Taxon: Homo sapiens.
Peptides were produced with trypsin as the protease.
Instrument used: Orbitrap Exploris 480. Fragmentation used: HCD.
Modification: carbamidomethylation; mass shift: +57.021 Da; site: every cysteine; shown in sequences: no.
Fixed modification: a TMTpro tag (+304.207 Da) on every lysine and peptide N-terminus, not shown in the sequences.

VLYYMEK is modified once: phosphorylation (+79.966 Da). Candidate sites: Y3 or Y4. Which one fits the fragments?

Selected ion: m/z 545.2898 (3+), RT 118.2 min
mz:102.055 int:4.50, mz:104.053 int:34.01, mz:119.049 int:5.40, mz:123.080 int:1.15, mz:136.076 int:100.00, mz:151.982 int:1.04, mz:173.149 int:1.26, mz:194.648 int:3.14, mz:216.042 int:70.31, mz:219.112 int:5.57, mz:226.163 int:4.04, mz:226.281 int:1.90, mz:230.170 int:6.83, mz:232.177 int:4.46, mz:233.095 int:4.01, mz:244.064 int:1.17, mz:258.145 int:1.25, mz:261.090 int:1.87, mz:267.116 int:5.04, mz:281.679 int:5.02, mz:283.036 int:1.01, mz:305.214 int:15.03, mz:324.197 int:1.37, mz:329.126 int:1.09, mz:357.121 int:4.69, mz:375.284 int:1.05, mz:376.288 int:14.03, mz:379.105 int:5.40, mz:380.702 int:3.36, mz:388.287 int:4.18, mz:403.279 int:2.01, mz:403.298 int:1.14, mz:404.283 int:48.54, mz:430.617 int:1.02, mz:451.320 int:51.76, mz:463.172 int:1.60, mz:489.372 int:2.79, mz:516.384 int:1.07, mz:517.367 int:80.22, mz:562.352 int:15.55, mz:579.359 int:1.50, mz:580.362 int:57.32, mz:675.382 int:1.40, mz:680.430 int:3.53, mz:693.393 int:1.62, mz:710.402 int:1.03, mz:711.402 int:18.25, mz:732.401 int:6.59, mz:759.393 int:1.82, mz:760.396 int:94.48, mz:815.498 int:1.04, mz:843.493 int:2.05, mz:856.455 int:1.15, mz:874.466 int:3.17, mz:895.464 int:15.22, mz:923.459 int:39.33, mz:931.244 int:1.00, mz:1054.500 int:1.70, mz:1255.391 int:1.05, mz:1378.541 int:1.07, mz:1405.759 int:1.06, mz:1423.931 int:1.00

Site: Y3. Peptide: VLY[Phospho]YMEK. Localization to Y3 is in line with b3 at 760.396 and y4 at 874.466; localization to Y4 is not.

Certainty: 99%
Peaks accounted for: 451.320 -> y1 +K, 226.163 -> y1^2+, 580.362 -> y2 +E, 711.402 -> y3 +M, 874.466 -> y4 +Y, 404.283 -> b1 +V, 517.367 -> b2 +L, 760.396 -> b3 +Y[Phospho], 923.459 -> b4 +Y, 1054.500 -> b5 +M, 562.352 -> y2-H2O, 281.679 -> y2-H2O^2+, 693.393 -> y3-H2O, 856.455 -> y4-H2O, 376.288 -> a1, 489.372 -> a2, 732.401 -> a3, 895.464 -> a4, 233.095 -> int. ME-CO, 261.090 -> int. ME, 329.126 -> int. LY[Phospho]-CO, 357.121 -> int. LY[Phospho], 102.055 -> imm. E, 104.053 -> imm. M, 136.076 -> imm. Y, 216.042 -> imm. Y(ph), 305.214 -> whole tag